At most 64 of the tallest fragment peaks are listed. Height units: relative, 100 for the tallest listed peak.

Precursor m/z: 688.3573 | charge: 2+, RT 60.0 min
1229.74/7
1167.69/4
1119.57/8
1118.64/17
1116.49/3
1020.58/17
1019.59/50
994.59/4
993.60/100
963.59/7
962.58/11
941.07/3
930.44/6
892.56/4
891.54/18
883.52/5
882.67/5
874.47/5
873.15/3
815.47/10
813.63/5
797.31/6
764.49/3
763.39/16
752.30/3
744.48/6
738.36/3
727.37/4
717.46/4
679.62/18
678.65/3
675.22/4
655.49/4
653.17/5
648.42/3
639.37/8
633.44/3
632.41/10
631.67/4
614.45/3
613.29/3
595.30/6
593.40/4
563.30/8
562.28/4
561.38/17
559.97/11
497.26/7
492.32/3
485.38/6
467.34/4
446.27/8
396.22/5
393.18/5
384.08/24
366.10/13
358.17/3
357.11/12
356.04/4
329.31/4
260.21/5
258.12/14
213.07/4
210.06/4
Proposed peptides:
- TGVVGAQMADWLK | confident
Formula: C61H98N16O18S | Calculated monoisotopic mass: 1374.6966 Da | Explained intensity: 56% | Backbone bonds with an ion: 10 of 12 | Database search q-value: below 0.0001 | Measured neutral mass: 1374.700 Da
Fragment assignments: 260.21 y2, 561.38 y4, 632.41 y5, 763.39 y6, 891.54 y7, 962.58 y8, 1019.59 y9, 1118.64 y10, 559.97 y10++, 258.12 b3, 357.11 b4, 485.38 b6, 613.29 b7, 744.48 b8, 815.47 b9, 930.44 b10, 1116.49 b11, 1229.74 b12, 874.47 y7-NH3, 396.22 b5-H2O, 467.34 b6-H2O, 595.30 b7-H2O, 727.37 b8-NH3, 329.31 a4, 446.27 y3 or y7++, 679.62 p-H2O++, 358.17 b4 13C, 562.28 y4 13C, 633.44 y5 13C, 764.49 y6 13C, 892.56 y7 13C, 963.59 y8 13C, 1020.58 y9 13C, 1119.57 y10 13C

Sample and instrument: Sample: Cutibacterium granulosum DSM 20700. Proteins were proteolysed with trypsin. MS2 spectra: CID, acquired on Orbitrap Fusion Lumos. Fragments were measured at unit resolution, so match them within 0.5 m/z.